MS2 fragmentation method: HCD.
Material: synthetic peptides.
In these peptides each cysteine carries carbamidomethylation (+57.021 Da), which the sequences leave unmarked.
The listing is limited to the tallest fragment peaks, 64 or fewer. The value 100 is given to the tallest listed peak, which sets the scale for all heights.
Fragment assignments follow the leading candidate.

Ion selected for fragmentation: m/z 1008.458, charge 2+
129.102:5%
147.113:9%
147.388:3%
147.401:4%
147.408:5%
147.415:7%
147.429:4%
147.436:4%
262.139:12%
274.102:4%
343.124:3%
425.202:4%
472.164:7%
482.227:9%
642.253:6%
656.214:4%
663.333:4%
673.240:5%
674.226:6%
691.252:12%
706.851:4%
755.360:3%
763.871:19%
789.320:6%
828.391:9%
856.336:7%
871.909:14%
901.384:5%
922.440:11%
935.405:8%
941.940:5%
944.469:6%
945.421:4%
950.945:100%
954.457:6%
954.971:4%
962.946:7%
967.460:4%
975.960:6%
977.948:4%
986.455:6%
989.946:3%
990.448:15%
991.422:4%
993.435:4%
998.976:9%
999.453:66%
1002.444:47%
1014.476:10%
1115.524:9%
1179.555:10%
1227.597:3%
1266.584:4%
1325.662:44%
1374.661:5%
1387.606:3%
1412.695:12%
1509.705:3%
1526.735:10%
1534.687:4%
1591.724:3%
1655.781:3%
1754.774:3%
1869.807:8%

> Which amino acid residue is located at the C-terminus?
K, lysine.

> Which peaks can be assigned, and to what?
129.10 = y1-H2O; 147.11 = y1; 262.14 = y2; 274.10 = b3; 343.12 = b4-H2O; 425.20 = y3; 472.16 = b5-H2O; 482.23 = y4; 642.25 = y5; 663.33 = y11²⁺; 673.24 = b7-H2O; 674.23 = b7-NH3; 691.25 = b7; 706.85 = y12²⁺; 755.36 = y13-NH3²⁺; 763.87 = y13²⁺; 789.32 = y6; 828.39 = y14²⁺; 871.91 = y15²⁺; 901.38 = b9; 922.44 = y16²⁺; 935.41 = b17²⁺; 941.94 = y17-H2O²⁺; 945.42 = y7; 950.95 = y17²⁺; 999.45 = p-H2O²⁺; 1002.44 = y8; 1014.48 = b10; 1115.52 = y9; 1227.60 = b12; 1325.66 = y11; 1374.66 = b13; 1412.70 = y12; 1509.71 = y13-NH3; 1526.74 = y13; 1534.69 = b14; 1591.72 = b15; 1655.78 = y14; 1754.77 = b16; 1869.81 = b17

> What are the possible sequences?
DGTSENSPLIGRFCGYDK
Match probability: 99%

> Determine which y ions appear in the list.
y1, y2, y3, y4, y5, y6, y7, y8, y9, y11, y12, y13, y14, y15, y16 and y17.

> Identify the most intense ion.
Peak at m/z 950.945, assigned y17²⁺: the last 17 residues (GTSENSPLIGRFCGYDK), charge 2+.

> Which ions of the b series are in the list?
b3, b7, b9, b10, b12, b13, b14, b15, b16 and b17.

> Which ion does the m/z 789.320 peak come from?
mz=789.320; ion=y6; description=the last 6 residues (FCGYDK), charge 1+